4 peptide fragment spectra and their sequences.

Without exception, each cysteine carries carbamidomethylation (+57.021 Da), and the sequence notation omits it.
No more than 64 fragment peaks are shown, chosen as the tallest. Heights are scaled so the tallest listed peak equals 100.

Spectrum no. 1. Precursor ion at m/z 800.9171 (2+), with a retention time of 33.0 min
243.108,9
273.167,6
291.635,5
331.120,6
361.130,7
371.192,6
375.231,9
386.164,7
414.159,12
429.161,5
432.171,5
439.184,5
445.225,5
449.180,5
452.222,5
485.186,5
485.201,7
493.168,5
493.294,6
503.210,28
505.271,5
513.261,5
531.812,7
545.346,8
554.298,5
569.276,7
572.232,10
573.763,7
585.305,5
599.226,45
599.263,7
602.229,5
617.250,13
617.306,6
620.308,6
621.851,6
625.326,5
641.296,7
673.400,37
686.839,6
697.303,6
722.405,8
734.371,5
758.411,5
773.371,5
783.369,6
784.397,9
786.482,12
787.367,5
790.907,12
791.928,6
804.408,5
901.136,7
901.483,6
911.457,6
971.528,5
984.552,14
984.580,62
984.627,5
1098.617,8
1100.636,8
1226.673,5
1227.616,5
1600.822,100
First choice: TGSDAANPTIQGLSLR (0.99)
PTMs: none; Mass error: -1.2 ppm; Share of listed intensity explained: 48%
Annotation:
361.130  b4
375.231  y3
414.159  b5-H2O
432.171  b5
485.201  b6-H2O
503.210  b6
545.346  y5
617.250  b7
673.400  y6
786.482  y7
791.928  p-H2O 2+
984.580  y9
1098.617  y10
1600.822  p

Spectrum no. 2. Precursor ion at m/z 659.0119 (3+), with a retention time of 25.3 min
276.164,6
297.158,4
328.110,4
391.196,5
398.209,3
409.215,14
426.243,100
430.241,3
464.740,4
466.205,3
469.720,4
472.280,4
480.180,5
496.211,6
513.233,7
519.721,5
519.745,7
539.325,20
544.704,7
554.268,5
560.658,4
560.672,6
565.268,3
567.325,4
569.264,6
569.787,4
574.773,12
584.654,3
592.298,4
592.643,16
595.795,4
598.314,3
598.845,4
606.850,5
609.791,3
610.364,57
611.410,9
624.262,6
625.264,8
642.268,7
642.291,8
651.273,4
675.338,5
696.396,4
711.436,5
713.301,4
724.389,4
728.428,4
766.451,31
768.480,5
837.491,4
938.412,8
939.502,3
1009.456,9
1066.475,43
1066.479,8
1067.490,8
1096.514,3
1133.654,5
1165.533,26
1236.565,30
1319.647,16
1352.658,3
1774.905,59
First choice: TVPDDGKEPAGAAGVALPPGR (0.90)
PTMs: none; Mass error: -1.6 ppm; Share of listed intensity explained: 46%
Annotation:
328.110  int. PDD
409.215  y4-NH3
426.243  y4
539.325  y5
567.325  y13 2+
610.364  y6
642.268  int. PDDGKE
766.451  y8
837.491  y9
1067.490  b11
1133.654  y13
1774.905  y19

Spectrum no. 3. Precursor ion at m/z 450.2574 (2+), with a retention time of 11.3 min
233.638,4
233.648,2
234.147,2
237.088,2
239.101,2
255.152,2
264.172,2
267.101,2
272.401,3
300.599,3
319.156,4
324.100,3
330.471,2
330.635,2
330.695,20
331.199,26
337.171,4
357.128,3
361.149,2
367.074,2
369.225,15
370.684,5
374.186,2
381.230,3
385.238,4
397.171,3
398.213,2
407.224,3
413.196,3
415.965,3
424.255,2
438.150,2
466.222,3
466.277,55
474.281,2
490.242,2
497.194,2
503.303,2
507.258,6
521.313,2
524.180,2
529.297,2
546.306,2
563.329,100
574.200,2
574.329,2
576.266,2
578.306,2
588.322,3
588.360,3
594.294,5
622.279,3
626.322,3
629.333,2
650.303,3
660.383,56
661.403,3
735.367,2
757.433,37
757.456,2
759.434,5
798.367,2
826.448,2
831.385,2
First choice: AAPPPPPPR (0.99)
PTMs: none; Mass error: -2.5 ppm; Share of listed intensity explained: 62%
Annotation:
330.695  y6 2+
369.225  y3
466.277  y4
546.306  y5-NH3
563.329  y5
660.383  y6
757.433  y7

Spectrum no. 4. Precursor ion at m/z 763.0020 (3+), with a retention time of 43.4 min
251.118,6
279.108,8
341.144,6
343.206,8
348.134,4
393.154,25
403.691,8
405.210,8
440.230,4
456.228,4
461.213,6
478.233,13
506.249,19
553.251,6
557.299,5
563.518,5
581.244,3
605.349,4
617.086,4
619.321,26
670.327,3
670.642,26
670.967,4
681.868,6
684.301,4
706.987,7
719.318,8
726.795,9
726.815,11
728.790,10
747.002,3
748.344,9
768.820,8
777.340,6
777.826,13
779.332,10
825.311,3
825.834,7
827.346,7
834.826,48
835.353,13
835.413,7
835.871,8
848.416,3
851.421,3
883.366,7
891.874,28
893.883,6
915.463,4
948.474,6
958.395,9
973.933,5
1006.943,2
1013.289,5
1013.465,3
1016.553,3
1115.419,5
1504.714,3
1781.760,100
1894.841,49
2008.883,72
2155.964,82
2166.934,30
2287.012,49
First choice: MFNLLDTPGHEDFSEDTYR (0.90)
PTMs: none; Mass error: -2.5 ppm; Share of listed intensity explained: 54%
Annotation:
251.118  a2
393.154  b3
506.249  b4
581.244  y9 2+
619.321  b5
719.318  y18 3+
726.795  y12 2+
768.820  y13-NH3 2+
777.340  y13 2+
825.834  y14-H2O 2+
834.826  y14 2+
835.413  b7
1781.760  y15
1894.841  y16
2008.883  y17
2155.964  y18

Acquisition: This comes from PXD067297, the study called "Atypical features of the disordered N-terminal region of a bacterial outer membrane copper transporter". organism=Caulobacter vibrioides NA1000. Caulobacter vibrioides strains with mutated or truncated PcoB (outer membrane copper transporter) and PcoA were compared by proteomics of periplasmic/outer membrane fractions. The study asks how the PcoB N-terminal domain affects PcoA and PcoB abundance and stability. Peptides were generated by digestion with trypsin. Data acquired on timsTOF Pro.